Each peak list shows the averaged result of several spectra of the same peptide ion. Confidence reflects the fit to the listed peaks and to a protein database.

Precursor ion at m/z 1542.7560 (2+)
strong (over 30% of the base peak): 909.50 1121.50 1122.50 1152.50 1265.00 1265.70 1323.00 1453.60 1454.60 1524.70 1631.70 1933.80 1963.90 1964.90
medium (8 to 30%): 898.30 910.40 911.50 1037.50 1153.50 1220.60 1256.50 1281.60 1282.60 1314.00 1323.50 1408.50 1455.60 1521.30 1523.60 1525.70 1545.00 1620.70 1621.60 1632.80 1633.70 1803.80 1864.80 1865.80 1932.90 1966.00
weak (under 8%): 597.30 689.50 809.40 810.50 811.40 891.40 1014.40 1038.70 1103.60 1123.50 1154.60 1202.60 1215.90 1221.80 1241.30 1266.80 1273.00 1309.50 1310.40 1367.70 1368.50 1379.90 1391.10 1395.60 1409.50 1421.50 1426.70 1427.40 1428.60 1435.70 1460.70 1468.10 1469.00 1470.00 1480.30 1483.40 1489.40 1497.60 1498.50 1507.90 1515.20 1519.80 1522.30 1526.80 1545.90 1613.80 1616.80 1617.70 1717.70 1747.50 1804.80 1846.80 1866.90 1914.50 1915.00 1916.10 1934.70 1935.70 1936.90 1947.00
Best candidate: LVIDDVRPEDEGDYTFVPDGYALSLSAK, probability 99%
Molecular formula: C138H210N32O48; Calculated mass: 3083.4975 Da; Matched intensity: 60%; Bonds covered: 13 of 27; Order not shown by the fragments: L1-D4, V6-R7, P8-E9, G12-D13, P18-D19, G20-Y21, A22-K28
Identified fragments: y7+ (689.50); b7+ (811.40); y9+ (909.50); y9+ isotope (910.40); b9+ (1037.50); b9+ isotope (1038.70); y11-H2O+ (1103.60); y11+ (1121.50); y11+ isotope (1122.50); b10+ (1152.50); b10+ isotope (1153.50); y12-H2O+ (1202.60); y12+ (1220.60); y23++ (1265.00); b11+ (1281.60); b11+ isotope (1282.60); y24++ (1323.00); y13+ (1367.70); y13+ isotope (1368.50); b13-H2O+ (1435.70); b13+ (1453.60); b13+ isotope (1454.60); y15-H2O+ (1613.80); b14+ (1616.80); y15+ (1631.70); y15+ isotope (1632.80); b15+ (1717.70); y17+ (1803.80); y17+ isotope (1804.80); b16-H2O+ (1846.80); b16+ (1864.80); b16+ isotope (1865.80); y18+ (1932.90); y18+ isotope (1933.80); b17+ (1963.90); b17+ isotope (1964.90)

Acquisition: Taxon: Rattus norvegicus. Fragmentation used: CID. Fragments were measured at unit resolution, so match them within 0.5 m/z.